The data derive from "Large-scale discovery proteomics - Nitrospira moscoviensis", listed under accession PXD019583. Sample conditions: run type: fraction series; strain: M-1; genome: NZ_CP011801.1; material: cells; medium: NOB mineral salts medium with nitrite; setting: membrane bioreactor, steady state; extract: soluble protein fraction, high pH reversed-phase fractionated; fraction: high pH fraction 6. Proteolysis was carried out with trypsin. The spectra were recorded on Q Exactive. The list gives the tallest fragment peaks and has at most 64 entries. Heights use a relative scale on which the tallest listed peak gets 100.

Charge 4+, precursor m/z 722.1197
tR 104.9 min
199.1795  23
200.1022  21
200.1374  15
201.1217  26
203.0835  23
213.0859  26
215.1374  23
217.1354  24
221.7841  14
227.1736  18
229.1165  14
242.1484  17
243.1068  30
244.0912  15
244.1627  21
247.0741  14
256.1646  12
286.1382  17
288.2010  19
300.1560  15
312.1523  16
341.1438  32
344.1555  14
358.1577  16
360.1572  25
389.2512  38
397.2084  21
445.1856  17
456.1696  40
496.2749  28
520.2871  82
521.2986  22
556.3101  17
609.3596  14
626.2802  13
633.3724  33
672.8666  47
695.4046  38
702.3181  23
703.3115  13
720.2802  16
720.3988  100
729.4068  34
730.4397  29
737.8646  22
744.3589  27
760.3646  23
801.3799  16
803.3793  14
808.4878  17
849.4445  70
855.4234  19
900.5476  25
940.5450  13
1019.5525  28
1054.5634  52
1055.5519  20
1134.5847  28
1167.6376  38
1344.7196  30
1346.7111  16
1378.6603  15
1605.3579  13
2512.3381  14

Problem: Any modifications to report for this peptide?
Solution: No, none to report.

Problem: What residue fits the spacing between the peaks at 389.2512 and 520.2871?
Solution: Observed 131.0359, residue mass 131.0405, matched to methionine (M).

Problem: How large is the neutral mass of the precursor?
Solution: Neutral mass = 4 × (m/z − 1.00728) = 2884.450 Da.

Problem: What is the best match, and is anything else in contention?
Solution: AKPADLVIMDILMPDQDGLESIMTLR, 99%

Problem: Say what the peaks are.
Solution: {"200.1374": "b2", "286.1382": "int. DGL", "288.2010": "y2", "300.1560": "int. ADL", "341.1438": "int. PDQ", "360.1572": "int. IMD", "389.2512": "y3", "397.2084": "int. PADL", "456.1696": "int. PDQD", "496.2749": "int. PADLV", "520.2871": "y4", "609.3596": "int. PADLVI", "633.3724": "y5", "695.4046": "b7", "720.3988": "y6", "737.8646": "y13^2", "803.3793": "y14^2", "808.4878": "b8", "849.4445": "y7", "1019.5525": "y9", "1054.5634": "b10", "1134.5847": "y10", "1167.6376": "b11"}

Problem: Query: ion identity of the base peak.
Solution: Peak m/z 720.3988 -> y6: the last 6 residues (SIMTLR), charge 1+.

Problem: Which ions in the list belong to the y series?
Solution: y2, y3, y4, y5, y6, y7, y9, y10, y13 and y14.

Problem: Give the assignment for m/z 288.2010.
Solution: Peak m/z 288.2010 -> y2: the last 2 residues (LR), charge 1+.